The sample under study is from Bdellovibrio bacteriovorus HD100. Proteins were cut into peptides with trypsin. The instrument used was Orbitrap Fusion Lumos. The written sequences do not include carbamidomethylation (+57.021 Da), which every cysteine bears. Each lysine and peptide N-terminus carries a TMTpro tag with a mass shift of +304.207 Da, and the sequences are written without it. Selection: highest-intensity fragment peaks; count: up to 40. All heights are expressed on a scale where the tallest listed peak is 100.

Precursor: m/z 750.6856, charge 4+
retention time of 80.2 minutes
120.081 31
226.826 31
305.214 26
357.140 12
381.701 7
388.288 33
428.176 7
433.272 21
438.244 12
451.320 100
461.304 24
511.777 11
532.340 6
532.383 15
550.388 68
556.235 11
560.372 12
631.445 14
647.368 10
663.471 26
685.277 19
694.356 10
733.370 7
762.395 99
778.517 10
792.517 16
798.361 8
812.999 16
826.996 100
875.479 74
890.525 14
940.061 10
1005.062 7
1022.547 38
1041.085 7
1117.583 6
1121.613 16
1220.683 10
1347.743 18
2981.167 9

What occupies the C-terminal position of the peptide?
K, lysine.

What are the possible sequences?
1. QVDDIFVVKPSGDAQELVK | 99%

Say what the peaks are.
451.32 (y1+); 827.00 (b9++); 762.40 (b4+); 875.48 (b5+); 550.39 (y2+); 1022.55 (b6+); 120.08 (F immonium); 305.21 (cleaved tag); 663.47 (y3+); 433.27 (b1+); 1347.74 (y10+); 792.52 (y4+); 1121.61 (b7+); 631.45 (int. VVK); 890.53 (y11++); 357.14 (int. PSGD); 556.24 (int. PSGDAQ); 647.37 (b3+); 940.06 (y12++); 1220.68 (b8+); 778.52 (int. FVVK); 1005.06 (b13++); 428.18 (int. PSGDA); 532.34 (b2+)

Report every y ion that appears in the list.
y1, y2, y3, y4, y10, y11 and y12.

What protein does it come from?
Protein-P-II uridylyltransferase (glnD, Q6MLQ2), residues 743 to 761.

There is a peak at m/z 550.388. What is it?
The ion observed at m/z 550.388 is y2+. It represents the last 2 residues (VK), charge 1+.

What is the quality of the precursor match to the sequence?
Calculation gives m/z 750.6863, hence an error of -0.9 ppm.